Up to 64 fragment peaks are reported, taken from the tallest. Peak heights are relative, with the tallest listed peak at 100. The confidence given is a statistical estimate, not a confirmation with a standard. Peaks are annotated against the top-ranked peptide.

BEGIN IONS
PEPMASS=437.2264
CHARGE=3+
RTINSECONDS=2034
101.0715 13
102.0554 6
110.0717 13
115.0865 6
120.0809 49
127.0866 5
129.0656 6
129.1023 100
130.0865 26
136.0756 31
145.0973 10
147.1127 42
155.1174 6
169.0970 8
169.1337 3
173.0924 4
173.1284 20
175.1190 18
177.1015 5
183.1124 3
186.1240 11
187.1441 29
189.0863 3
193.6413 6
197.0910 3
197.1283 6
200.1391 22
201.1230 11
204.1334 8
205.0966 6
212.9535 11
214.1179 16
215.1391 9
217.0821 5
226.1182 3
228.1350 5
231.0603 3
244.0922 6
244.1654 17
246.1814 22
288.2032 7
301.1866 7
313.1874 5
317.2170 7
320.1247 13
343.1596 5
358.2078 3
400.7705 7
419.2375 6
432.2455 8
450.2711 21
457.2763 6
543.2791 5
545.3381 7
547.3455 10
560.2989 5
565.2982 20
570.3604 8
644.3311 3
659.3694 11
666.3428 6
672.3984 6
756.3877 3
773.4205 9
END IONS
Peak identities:
120.0809 immonium F
129.1023 y1-H2O
130.0865 y1-NH3
147.1127 y1
183.1124 b2-NH3
197.1283 y3^2+
200.1391 b2
246.1814 y2
301.1866 b3
320.1247 int. DGF
450.2711 y4
565.2982 y5
644.3311 b6
666.3428 y6
Candidates:
1. AKTIDDTDGFVK 0.99
Modified residues: none
Matched intensity: 45%
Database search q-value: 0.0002
Organism: Dreissena polymorpha
Observed mass: 1308.657 Da
Order not fixed by the main ion series: A1-K2, I4-D6

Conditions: Sample origin: Dreissena polymorpha. Digested with trypsin. Instrument of acquisition: Q Exactive.